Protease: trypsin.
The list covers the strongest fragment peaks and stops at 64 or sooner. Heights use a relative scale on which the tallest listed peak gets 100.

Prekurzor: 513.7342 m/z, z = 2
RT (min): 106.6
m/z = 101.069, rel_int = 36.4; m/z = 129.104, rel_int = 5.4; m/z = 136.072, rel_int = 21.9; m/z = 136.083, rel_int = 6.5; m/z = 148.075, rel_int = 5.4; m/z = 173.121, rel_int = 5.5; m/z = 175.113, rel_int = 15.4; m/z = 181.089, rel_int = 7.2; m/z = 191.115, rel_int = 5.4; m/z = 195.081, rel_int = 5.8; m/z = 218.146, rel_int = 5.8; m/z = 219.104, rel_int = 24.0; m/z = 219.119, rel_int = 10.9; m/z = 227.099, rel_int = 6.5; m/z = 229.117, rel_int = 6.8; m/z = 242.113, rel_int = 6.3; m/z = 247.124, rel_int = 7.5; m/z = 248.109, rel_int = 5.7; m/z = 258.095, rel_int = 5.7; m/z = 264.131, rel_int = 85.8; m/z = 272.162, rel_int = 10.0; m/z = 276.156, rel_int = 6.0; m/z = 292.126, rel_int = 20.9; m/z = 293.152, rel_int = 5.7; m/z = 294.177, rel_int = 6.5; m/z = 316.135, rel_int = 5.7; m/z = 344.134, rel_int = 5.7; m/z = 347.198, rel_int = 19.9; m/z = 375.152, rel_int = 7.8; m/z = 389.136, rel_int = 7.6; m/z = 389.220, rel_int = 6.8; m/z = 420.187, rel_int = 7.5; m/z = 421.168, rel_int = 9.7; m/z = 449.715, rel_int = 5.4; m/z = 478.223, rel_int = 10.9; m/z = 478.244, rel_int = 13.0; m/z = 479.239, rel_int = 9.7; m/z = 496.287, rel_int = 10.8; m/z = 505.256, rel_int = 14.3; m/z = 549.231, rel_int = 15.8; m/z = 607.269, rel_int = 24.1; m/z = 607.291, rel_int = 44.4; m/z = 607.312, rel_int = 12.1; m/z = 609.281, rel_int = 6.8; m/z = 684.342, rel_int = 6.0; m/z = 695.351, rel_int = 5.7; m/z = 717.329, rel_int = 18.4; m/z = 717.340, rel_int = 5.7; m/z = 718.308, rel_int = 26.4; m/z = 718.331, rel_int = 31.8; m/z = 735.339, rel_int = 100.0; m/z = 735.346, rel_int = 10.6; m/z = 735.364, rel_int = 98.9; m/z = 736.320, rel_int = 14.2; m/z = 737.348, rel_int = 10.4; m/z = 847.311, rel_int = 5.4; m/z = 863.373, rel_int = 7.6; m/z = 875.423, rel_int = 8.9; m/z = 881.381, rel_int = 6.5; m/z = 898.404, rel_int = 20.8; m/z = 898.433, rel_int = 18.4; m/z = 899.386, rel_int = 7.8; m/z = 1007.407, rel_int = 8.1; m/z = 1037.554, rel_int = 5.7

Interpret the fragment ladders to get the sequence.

The precursor ion (m/z 513.7342, charge 2+) has a neutral mass of 1025.454 Da.

Start at 19.018 (water plus a proton) and follow the y series from the C-terminus:
y 347.198: +328.180 = a gap, left open
y 478.244: +131.046 = M
y 607.291: +129.047 = E
y 735.346: +128.055 = Q
y 898.404: +163.058 = Y
Remaining mass between the last y ion and MH+: 128.06 = A with the terminal +57.02

b series (read from the N-terminus; start 1.007, a proton):
b2 292.126: +291.119 = a gap that fits Q + Y (order open)
b3 420.187: +128.061 = Q
b4 549.231: +129.044 = E

These steps get as far as [Carbamidomethyl]-AYQEM<328.180>, leaving the gaps open.

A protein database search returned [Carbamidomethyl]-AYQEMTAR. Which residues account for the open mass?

328.180: TAR, 328.186 by calculation
Peptide mass: 1025.460 Da (calculated).

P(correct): 90%
Peak labels: 264.131 -> a_2, 607.291 -> y_5, 718.308 -> y_6-NH3, 292.126 -> b_2, 898.404 -> y_7, 347.198 -> y_3, 549.231 -> b_4, 478.244 -> y_4, 735.346 -> y_6, 421.168 -> YQE internal, 420.187 -> b_3, 881.381 -> y_7-NH3, 717.340 -> y_6-H2O, 449.715 -> y_7^2